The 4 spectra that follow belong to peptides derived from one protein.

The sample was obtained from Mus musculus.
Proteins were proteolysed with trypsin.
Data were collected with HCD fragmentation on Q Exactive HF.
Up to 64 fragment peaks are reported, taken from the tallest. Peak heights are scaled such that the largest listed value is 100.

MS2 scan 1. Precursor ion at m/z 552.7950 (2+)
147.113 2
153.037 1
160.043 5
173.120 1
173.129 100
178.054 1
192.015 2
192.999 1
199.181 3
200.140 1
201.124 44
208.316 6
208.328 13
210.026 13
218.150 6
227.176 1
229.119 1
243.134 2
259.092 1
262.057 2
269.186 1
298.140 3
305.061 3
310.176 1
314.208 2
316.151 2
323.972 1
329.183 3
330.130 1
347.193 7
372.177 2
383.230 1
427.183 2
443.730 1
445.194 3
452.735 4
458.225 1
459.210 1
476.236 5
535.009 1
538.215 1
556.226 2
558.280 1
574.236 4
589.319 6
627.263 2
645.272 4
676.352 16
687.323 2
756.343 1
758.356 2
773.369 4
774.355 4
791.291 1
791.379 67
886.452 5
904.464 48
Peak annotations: 147.113 -> y_1 +K | 218.150 -> y_2 +A | 347.193 -> y_3 +E | 476.236 -> y_4 +E | 589.319 -> y_5 +L | 676.352 -> y_6 +S | 791.379 -> y_7 +N(+0.98) | 904.464 -> y_8 +L | 452.735 -> y_8(2+) | 201.124 -> b_2 +SL | 314.208 -> b_3 +L | 200.140 -> y_2-H2O | 329.183 -> y_3-H2O | 458.225 -> y_4-H2O | 459.210 -> y_4-NH3 | 773.369 -> y_7-H2O | 774.355 -> y_7-NH3 | 886.452 -> y_8-H2O | 443.730 -> y_8-H2O(2+) | 173.129 -> a_2 | 199.181 -> internal LL-CO | 227.176 -> internal LL | 229.119 -> internal LN(+0.98) | 243.134 -> internal LE | 259.092 -> internal EE | 298.140 -> internal LN(+0.98)S-H2O | 316.151 -> internal LN(+0.98)S | 330.130 -> internal EEA | 372.177 -> internal LEE | 445.194 -> internal N(+0.98)SLE
Potential peptides: {"SLLN(+0.98)SLEEAK": "99%"}

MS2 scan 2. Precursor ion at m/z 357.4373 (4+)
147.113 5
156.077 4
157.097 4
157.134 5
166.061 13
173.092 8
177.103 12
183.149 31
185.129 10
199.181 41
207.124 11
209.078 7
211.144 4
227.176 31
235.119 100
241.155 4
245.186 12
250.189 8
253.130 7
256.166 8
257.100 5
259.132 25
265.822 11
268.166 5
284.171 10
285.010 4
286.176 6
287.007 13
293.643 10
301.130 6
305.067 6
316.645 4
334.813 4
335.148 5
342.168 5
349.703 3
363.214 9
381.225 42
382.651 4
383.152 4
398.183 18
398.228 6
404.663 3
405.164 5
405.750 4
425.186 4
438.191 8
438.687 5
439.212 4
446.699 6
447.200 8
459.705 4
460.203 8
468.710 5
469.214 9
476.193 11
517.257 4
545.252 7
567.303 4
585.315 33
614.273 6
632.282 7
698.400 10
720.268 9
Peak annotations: 147.113 -> y_1 +K | 284.171 -> y_2 +H | 381.225 -> y_3 +P | 585.315 -> y_5 +GF | 698.400 -> y_6 +I | 349.703 -> y_6(2+) | 398.228 -> y_7(2+) +P | 265.822 -> y_7(3+) | 235.119 -> b_2 +PH | 398.183 -> b_3 +Y | 545.252 -> b_4 +F | 632.282 -> b_5 +S | 316.645 -> b_5(2+) | 363.214 -> y_3-H2O | 614.273 -> b_5-H2O | 207.124 -> a_2 | 517.257 -> a_4 | 268.166 -> internal PIG | 439.212 -> internal GFPH
Potential peptides: {"PHYFSPIGFPHK": "99%"}

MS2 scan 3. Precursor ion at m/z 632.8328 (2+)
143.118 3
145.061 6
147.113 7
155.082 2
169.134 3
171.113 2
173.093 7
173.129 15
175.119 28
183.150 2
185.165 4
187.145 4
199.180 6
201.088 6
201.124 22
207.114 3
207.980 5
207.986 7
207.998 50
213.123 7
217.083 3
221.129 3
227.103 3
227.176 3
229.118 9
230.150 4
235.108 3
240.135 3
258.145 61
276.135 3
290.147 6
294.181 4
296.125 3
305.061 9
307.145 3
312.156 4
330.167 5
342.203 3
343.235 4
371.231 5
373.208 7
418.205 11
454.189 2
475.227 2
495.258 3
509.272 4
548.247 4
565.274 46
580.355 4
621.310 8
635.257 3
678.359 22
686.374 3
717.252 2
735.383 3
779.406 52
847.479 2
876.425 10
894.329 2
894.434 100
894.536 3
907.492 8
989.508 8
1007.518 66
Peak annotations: 175.119 -> y_1 +R | 290.147 -> y_2 +D | 418.205 -> y_3 +Q | 565.274 -> y_4 +F | 678.359 -> y_5 +L | 779.406 -> y_6 +T | 894.434 -> y_7 +D | 1007.518 -> y_8 +I | 145.061 -> b_2 +SG | 258.145 -> b_3 +I | 371.231 -> b_4 +I | 548.247 -> y_4-NH3 | 876.425 -> y_7-H2O | 989.508 -> y_8-H2O | 495.258 -> y_8-H2O(2+) | 240.135 -> b_3-H2O | 230.150 -> a_3 | 343.235 -> a_4 | 143.118 -> internal GI-CO | 171.113 -> internal GI | 199.180 -> internal II-CO | 201.124 -> internal ID-CO | 217.083 -> internal DT | 227.176 -> internal II | 229.118 -> internal ID | 276.135 -> internal FQ | 312.156 -> internal IDT-H2O | 330.167 -> internal IDT | 342.203 -> internal IID
Potential peptides: {"SGIIDTLFQDR": "99%"}

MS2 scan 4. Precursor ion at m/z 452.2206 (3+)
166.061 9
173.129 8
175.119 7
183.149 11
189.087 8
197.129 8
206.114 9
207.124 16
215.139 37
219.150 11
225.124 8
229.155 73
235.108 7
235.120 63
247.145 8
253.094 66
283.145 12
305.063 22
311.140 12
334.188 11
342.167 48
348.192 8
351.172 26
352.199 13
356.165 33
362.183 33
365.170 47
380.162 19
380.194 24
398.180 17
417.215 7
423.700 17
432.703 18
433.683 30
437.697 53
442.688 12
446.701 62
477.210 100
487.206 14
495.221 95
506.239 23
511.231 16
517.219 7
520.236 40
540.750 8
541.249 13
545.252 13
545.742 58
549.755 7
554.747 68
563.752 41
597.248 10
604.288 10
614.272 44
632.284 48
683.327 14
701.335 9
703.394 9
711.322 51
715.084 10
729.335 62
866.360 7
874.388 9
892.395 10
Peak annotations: 229.155 -> y_2 +PI | 380.194 -> b_3 +ELH | 495.221 -> b_4 +D | 729.335 -> b_6 +PH | 365.170 -> b_6(2+) | 892.395 -> b_7 +Y | 446.701 -> b_7(2+) | 520.236 -> b_8(2+) +F | 563.752 -> b_9(2+) +S | 225.124 -> b_2-H2O | 362.183 -> b_3-H2O | 477.210 -> b_4-H2O | 711.322 -> b_6-H2O | 356.165 -> b_6-H2O(2+) | 874.388 -> b_7-H2O | 437.697 -> b_7-H2O(2+) | 511.231 -> b_8-H2O(2+) | 554.747 -> b_9-H2O(2+) | 215.139 -> a_2 | 352.199 -> a_3 | 701.335 -> a_6 | 207.124 -> internal PH-CO | 235.108 -> internal FS | 235.120 -> internal PH | 253.094 -> internal HD | 283.145 -> internal YF-CO | 311.140 -> internal YF | 398.180 -> internal PHY | 487.206 -> internal HDPH | 545.252 -> internal PHYF | 632.284 -> internal PHYFS
Potential peptides: {"ELHDPHYFSPI": "99%"}

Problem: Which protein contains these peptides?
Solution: Clusterin (Clu, Q06890).

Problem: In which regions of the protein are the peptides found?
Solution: SLLNSLEEAK (68-77), SGIIDTLFQDR (183-193), ELHDPHYFSPI (198-208), PHYFSPIGFPHK (202-213).

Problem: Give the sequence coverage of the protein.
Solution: A total of 37 of 448 residues (8%).